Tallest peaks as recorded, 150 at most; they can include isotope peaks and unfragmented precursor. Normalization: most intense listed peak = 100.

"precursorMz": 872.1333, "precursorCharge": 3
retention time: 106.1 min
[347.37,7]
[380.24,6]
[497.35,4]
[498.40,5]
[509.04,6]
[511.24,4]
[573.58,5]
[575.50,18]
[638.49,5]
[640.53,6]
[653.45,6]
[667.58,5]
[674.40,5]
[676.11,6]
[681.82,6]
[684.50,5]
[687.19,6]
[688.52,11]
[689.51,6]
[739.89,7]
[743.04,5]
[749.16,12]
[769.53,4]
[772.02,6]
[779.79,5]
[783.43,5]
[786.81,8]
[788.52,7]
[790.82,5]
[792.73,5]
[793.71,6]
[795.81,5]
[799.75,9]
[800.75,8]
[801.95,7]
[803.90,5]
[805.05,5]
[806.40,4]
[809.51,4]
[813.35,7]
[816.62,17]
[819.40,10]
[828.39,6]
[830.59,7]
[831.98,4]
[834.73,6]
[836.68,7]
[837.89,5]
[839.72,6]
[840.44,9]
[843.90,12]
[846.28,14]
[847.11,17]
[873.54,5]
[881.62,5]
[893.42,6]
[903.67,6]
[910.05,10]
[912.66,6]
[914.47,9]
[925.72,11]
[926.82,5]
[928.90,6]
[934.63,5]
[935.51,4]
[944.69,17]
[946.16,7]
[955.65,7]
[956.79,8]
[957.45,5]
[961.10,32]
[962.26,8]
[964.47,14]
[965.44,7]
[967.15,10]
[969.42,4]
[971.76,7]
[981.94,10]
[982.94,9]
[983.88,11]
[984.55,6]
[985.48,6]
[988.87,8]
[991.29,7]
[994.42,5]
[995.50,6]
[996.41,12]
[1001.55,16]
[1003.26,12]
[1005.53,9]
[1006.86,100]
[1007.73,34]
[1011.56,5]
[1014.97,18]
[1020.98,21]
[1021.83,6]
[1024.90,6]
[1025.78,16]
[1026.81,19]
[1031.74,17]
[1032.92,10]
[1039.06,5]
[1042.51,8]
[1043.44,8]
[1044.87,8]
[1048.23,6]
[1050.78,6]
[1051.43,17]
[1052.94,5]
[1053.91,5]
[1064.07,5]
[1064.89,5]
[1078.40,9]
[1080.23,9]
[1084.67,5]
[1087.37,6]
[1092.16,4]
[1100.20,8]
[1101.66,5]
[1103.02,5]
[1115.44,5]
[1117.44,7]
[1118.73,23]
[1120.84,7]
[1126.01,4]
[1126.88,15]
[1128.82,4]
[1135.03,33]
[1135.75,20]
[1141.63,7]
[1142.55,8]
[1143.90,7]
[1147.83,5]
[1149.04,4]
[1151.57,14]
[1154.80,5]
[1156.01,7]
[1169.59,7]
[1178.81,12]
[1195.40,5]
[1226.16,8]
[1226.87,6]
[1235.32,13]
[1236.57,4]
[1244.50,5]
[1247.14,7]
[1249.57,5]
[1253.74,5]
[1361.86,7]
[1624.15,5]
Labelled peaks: 347.37 = y3, 497.35 = b5-H2O, 498.40 = b5-NH3, 575.50 = y5, 684.50 = b13^2, 688.52 = y6, 689.51 = y6 isotope, 749.16 = b14^2, 816.62 = y7, 912.66 = b9, 944.69 = y8, 956.79 = y17-H2O^2, 964.47 = b18^2, 1020.98 = b19^2, 1025.78 = b10, 1031.74 = y9, 1032.92 = y9 isotope, 1050.78 = y19^2, 1078.40 = b20^2, 1118.73 = y10, 1135.03 = b21^2, 1154.80 = b11, 1253.74 = b12, 1361.86 = y12
Proposed peptides:
1) EGQTVVAKVLEVNESSQQIDLSIK - 0.99
Molecular formula: C112H192N30O41; Monoisotopic mass: 2613.3861 Da; Precursor error: -3.1 ppm; Intensity explained: 21%; Backbone bonds with an ion: 14 of 23; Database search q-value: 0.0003; Source protein: Translation initiation factor 2 subunit alpha (eif2a, A0A558G7Y3); Position in protein: 58-81

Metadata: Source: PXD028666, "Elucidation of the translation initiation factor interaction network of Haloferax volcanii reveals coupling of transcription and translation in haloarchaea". The sample is from Haloferax volcanii. Nickel-chelating Sepharose affinity eluates dialyzed, trypsin digested, C18 desalted; nanoLC on 50 cm C18 column, Orbitrap Velos Pro, data-dependent CID or HCD MS/MS; Proteome Discoverer SEQUEST search. The sample: material: cytoplasmic extract, nickel affinity eluate; extract: His6-tag co-affinity isolation, tryptic digest. Digestion protease: trypsin. MS/MS on LTQ Orbitrap Velos, fragmentation by CID. Fragment masses are of low resolution, good to about 0.5 m/z.